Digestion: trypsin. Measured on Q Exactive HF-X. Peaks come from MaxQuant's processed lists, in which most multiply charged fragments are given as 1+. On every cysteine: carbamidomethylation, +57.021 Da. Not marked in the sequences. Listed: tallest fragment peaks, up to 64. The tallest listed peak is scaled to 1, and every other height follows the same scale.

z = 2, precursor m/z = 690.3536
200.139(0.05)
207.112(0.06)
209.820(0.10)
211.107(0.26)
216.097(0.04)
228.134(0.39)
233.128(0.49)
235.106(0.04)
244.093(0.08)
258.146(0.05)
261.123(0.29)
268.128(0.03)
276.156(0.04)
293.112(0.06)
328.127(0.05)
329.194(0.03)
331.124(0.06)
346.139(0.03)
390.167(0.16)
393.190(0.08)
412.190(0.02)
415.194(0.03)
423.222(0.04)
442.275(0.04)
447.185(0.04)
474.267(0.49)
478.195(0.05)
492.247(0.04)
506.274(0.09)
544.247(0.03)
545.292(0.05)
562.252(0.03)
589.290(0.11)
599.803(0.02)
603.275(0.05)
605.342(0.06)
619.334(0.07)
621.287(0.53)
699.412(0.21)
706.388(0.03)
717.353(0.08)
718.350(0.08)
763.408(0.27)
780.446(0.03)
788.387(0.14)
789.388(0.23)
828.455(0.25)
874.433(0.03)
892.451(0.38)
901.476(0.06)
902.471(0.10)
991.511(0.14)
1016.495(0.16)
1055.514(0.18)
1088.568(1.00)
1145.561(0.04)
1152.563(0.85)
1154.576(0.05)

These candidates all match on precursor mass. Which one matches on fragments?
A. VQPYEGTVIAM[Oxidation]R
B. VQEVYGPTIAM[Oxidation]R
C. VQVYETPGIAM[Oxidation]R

A

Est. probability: 99%
Peak identities: a(2) 200.14 | b(2)-NH3 211.11 | b(2) 228.13 | int(GTV) 258.15 | y(3)-CH4SO 329.19 | int(PYE) 390.17 | y(3) 393.19 | y(4)-CH4SO 442.28 | int(PYEG) 447.19 | y(4) 506.27 | y(5) 605.34 | y(7)-CH4SO 699.41 | y(6) 706.39 | y(7) 763.41 | y(8)-CH4SO 828.46 | b(8) 874.43 | y(8) 892.45 | y(9)-CH4SO 991.51 | y(9) 1055.51 | y(10)-CH4SO 1088.57 | y(10) 1152.56